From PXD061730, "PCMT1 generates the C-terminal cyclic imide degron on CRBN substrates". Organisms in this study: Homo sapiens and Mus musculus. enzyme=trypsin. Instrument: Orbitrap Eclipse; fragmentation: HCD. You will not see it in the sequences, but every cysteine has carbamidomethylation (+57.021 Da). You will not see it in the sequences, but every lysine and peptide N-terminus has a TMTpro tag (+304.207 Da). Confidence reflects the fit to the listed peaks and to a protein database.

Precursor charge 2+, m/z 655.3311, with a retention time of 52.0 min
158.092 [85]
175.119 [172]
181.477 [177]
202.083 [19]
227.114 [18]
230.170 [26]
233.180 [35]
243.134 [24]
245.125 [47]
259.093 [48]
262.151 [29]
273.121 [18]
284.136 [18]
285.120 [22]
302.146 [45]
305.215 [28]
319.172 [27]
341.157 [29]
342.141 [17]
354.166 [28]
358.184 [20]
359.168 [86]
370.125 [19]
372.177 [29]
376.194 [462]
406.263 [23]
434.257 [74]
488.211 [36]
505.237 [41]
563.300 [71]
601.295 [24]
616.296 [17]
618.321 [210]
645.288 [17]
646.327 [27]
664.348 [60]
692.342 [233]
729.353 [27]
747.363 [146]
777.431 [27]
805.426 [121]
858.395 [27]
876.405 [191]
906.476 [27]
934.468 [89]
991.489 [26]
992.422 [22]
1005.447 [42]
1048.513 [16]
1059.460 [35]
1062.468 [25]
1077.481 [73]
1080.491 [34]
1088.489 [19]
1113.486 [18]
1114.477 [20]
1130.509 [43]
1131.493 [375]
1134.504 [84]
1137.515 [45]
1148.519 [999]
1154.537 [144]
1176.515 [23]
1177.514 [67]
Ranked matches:
* EEELEGGSR	very high
Elemental formula: C47[13C]7H89N13[15N]2O22
Calculated mass: 1308.6482 Da
Precursor mass error: -0.4 ppm
Intensity explained: 52%
Source protein: Alsin (Als2, Q920R0)
Protein positions: 466-474
Neutral mass: 1308.648 Da
Order not shown by the fragments: none
Identified fragments:
376.194  y4
692.342  b3
618.321  y6
876.405  y8
175.119  y1
747.363  y7
805.426  b4
934.468  b5
359.168  y4-NH3
158.092  y1-NH3
434.257  b1
563.300  b2
664.348  a3
259.093  int EE
245.125  y2-NH3
302.146  y3-NH3
505.237  y5
488.211  y5-NH3
372.177  int EEL
262.151  y2
305.215  whole tag
354.166  int EEL-H2O
858.395  y8-H2O
777.431  a4
319.172  y3
646.327  parent-H2O^2+
906.476  a5
729.353  y7-H2O
991.489  b6
243.134  int EL
601.295  y6-NH3
406.263  a1
358.184  y4-H2O
202.083  int GGS
1048.513  b7